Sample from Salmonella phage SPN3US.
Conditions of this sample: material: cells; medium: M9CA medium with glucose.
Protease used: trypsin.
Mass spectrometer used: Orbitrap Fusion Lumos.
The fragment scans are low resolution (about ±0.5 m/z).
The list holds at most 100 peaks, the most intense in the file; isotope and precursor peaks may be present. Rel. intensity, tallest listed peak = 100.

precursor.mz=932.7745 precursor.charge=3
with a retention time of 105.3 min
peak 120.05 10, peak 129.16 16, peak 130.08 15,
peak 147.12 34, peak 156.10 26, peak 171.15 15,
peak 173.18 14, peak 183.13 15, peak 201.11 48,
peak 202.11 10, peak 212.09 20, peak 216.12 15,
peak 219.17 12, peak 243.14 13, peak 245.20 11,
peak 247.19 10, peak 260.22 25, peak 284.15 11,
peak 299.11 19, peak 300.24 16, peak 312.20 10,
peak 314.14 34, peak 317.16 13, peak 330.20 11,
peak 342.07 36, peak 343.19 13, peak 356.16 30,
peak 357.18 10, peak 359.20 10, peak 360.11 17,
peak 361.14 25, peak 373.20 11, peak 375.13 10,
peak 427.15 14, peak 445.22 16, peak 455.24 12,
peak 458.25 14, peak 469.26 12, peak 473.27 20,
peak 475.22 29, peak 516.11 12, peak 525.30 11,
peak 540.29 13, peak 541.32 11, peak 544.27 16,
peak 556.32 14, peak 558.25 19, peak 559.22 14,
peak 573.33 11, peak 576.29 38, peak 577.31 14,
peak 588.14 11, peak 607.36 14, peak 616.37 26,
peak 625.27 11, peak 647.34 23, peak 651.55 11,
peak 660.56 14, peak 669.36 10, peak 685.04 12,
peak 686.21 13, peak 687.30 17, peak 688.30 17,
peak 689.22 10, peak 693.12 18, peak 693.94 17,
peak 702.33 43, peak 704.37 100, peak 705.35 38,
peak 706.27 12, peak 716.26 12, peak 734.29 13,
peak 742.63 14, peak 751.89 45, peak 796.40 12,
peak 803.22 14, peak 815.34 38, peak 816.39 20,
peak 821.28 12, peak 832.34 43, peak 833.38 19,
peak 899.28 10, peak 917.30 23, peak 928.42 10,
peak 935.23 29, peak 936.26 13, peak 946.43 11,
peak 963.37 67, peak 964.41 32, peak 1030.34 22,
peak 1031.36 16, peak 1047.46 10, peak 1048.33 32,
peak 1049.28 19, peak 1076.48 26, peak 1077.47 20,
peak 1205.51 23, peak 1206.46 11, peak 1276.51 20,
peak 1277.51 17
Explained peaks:
m/z 147.12: y1
m/z 260.22: y2
m/z 342.07: b2-H2O
m/z 360.11: b2
m/z 361.14: y3
m/z 475.22: y4
m/z 558.25: y5-H2O
m/z 576.29: y5
m/z 577.31: y5 13C
m/z 588.14: b4-H2O
m/z 647.34: y6
m/z 687.30: y7-NH3
m/z 702.33: b13-H2O²⁺
m/z 704.37: y7
m/z 705.35: y7 13C
m/z 751.89: b14-H2O²⁺
m/z 796.40: b15²⁺
m/z 803.22: b6-H2O or y16²⁺
m/z 815.34: y8-NH3
m/z 816.39: y8-NH3 13C
m/z 821.28: b6
m/z 832.34: y8
m/z 833.38: y8 13C
m/z 917.30: b17²⁺ or b7-H2O
m/z 935.23: b7
m/z 936.26: b7 13C
m/z 963.37: y9
m/z 964.41: y9 13C
m/z 1030.34: b8-H2O
m/z 1031.36: b8-H2O 13C
m/z 1048.33: b8
m/z 1049.28: b8 13C
m/z 1076.48: y10
m/z 1077.47: y10 13C
m/z 1205.51: y11
m/z 1206.46: y11 13C
m/z 1276.51: y12
m/z 1277.51: y12 13C
Interpretation: [Delta:H(2)C(2)]-WM[Oxidation]MDQSNIGSGATVAELMQGATNTLK
P(correct): 0.80
Runners-up: [Delta:H(2)C(2)]-WMM[Oxidation]DQSNIGSGATVAELMQGATNTLK, probability 0.10
The doubt is over which residue is modified.